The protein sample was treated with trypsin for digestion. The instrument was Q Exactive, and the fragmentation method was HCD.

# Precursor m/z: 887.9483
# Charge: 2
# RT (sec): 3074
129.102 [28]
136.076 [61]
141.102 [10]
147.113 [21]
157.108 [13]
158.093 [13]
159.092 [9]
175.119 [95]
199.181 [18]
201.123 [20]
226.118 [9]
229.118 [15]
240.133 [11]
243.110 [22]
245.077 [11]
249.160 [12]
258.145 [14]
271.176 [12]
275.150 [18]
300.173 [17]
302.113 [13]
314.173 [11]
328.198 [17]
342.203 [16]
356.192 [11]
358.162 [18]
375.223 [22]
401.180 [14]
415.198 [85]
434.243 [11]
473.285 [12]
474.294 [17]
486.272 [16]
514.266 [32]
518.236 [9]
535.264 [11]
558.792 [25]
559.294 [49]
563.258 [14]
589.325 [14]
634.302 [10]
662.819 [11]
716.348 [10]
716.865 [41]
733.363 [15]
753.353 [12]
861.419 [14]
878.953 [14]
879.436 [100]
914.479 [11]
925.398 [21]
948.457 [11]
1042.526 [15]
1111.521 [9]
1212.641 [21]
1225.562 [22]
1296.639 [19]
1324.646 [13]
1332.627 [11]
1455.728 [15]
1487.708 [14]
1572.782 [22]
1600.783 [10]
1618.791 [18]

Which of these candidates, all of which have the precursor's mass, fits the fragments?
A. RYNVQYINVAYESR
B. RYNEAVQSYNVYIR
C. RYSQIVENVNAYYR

The answer is RYNEAVQSYNVYIR, option B. Matches among the b and y ions: 4 for A, 17 for B and 5 for C.

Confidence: 99%
Annotated peaks: 136.076: imm(Y), 157.108: y1-H2O, 158.093: y1-NH3, 175.119: y1, 271.176: y2-NH3, 434.243: y3-NH3, 535.264: a4, 563.258: b4, 634.302: b5, 662.819: b11²⁺, 733.363: b6, 861.419: b7, 878.953: prec-H2O²⁺, 879.436: prec-NH3²⁺, 914.479: y7, 948.457: b8, 1042.526: y8, 1111.521: b9, 1212.641: y10, 1225.562: b10, 1296.639: a11, 1324.646: b11, 1455.728: y12, 1487.708: b12, 1572.782: a13, 1600.783: b13, 1618.791: y13